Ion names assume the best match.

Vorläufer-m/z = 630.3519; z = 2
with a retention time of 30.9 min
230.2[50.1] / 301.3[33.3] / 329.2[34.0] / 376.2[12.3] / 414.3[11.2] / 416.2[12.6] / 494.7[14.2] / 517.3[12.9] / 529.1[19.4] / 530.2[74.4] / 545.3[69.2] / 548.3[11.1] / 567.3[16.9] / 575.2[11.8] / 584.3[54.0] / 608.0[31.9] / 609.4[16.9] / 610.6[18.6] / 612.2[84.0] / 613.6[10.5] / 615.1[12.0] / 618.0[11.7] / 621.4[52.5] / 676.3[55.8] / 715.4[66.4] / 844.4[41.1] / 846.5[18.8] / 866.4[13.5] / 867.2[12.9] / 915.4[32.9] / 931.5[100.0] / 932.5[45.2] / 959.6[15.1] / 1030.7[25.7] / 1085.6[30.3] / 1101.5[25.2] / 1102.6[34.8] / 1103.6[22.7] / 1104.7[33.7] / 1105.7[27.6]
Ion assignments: 584.3 = y5 | 715.4 = y6 +M | 844.4 = y7 +E | 931.5 = y8 +S | 329.2 = b1 +[TMT6plex]-V | 545.3 = b3 +SE | 676.3 = b4 +M | 915.4 = b7 +PAA | 1085.6 = b8 +K[Acetyl] | 567.3 = y5-17 | 301.3 = a1 | 517.3 = a3 | 416.2 = y3 or b2 | 621.4 = p-18(2+) | 932.5 = y8 13C
Candidate: [TMT6plex]-VSEMPAAK[Acetyl]R, very high
Modified residues: a TMT 6/10/11-plex tag on the N-terminus and acetylation on K8
Elemental formula: C51[13C]4H95N14[15N]O16S
Calculated mass: 1258.6906 Da
Error: -1.1 ppm
Share of listed intensity explained: 51%
Cleavages seen: 6 of 8
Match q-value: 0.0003
Species: Homo sapiens
Measured neutral mass: 1258.689 Da

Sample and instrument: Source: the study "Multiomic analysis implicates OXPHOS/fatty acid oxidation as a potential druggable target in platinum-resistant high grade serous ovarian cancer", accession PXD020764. Sample species: Homo sapiens. Conditions of this sample: material: cells; health: high grade serous ovarian cancer; extract: acetyl-lysine peptide enrichment (acetylome); multiplexed conditions: cell line pairs (platinum-sensitive and resistant), carboplatin 8 h, 24 h or vehicle, plus bridge channel. The protease here was trypsin. Acquired on Orbitrap Fusion with CID. Low-resolution MS/MS; allow 0.5 m/z on fragment masses.